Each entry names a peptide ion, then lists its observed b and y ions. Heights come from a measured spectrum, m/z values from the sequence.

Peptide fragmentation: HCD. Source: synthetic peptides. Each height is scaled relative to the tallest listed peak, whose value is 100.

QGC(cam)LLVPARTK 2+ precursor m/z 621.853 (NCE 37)
147.113 4 y1+
186.087 7 b2+
286.679 2 y5++
346.118 20 b3+
404.262 2 y3+
459.202 4 b4+
475.299 3 y4+
548.800 5 b10++
572.352 100 y5+
671.420 46 y6+
784.504 38 y7+
897.588 18 y8+
1057.619 8 y9+
1114.640 5 y10+

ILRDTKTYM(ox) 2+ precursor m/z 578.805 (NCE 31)
166.053 100 y1+
329.117 38 y2+
364.227 4 b6++
383.277 6 b3+
414.751 13 b7++
430.164 9 y3+
496.282 31 b8++
498.303 13 b4+
522.263 4 y8++
599.351 6 b5+
727.446 48 b6+
774.334 4 y6+
828.494 21 b7+
991.557 20 b8+

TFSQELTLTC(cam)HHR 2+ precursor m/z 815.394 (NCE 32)
175.119 27 y1+
249.123 37 b2+
312.178 23 y2+
336.155 8 b3+
449.237 19 y3+
462.727 3 y7++
464.214 4 b4+
519.269 6 y8++
583.790 7 y9++
593.257 13 b5+
609.267 20 y4+
647.820 7 y10++
691.336 31 y11++
710.315 57 y5+
764.870 6 y12++
807.388 3 b7+
823.399 49 y6+
924.447 100 y7+
1037.531 65 y8+
1166.573 50 y9+
1294.632 10 y10+
1381.664 34 y11+

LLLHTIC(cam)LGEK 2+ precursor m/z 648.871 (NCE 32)
147.113 23 y1+
227.175 61 b2+
276.155 6 y2+
333.177 19 y3+
340.259 2 b3+
346.229 2 b6++
426.244 1 b7++
446.261 10 y4+
477.318 13 b4+
479.245 95 y8++
535.787 50 y9++
578.366 10 b5+
592.329 25 y10++
606.292 24 y5+
691.450 6 b6+
719.376 30 y6+
820.423 100 y7+
851.481 7 b7+
957.482 68 y8+
964.565 2 b8+
1021.586 5 b9+
1070.566 35 y9+
1150.629 6 b10+

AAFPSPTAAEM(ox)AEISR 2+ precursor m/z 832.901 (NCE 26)
175.119 2 y1+
262.151 3 y2+
290.150 7 b3+
375.235 2 y3+
387.203 2 b4+
474.235 3 b5+
504.278 1 y4+
575.315 2 y5+
596.287 41 y11++
639.803 4 y12++
672.335 2 b7+
688.330 100 y13++
722.350 2 y6+
761.864 36 y14++
814.409 2 b9+
851.393 5 y7+
922.430 7 y8+
993.467 6 y9+
1094.515 2 y10+
1191.567 18 y11+
1278.599 6 y12+
1375.652 14 y13+

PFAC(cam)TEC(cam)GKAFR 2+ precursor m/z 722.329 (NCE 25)
175.119 13 y1+
245.128 49 b2+
316.166 37 b3+
322.187 10 y2+
393.224 20 y3+
476.196 19 b4+
484.735 2 y8++
521.319 3 y4+
564.750 16 y9++
577.244 4 b5+
578.341 15 y5+
600.268 100 y10++
673.803 67 y11++
706.286 9 b6+
738.372 33 y6+
866.317 4 b7+
867.414 24 y7+
923.339 1 b8+
968.462 39 y8+
1051.434 12 b9+
1122.471 5 b10+
1128.492 49 y9+
1199.530 71 y10+
1269.539 7 b11+
1346.598 12 y11+

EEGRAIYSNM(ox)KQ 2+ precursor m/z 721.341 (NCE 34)
147.076 100 y1+
259.092 9 b2+
275.171 94 y2+
422.207 12 y3+
472.215 22 b4+
543.252 27 b5+
623.282 12 y5+
656.336 47 b6+
819.400 48 b7+
906.432 30 b8+
1020.474 56 b9+

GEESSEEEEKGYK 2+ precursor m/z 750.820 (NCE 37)
147.113 22 y1+
187.071 100 b2+
310.176 11 y2+
316.114 18 b3+
367.198 40 y3+
403.146 5 b4+
495.293 33 y4+
506.235 3 y8++
549.751 7 y9++
593.267 13 y10++
619.221 1 b6+
624.335 25 y5+
657.788 6 y11++
753.378 24 y6+
882.420 36 y7+
1011.463 27 y8+
1098.495 34 y9+
1185.527 34 y10+
1191.465 1 b11+
1314.570 9 y11+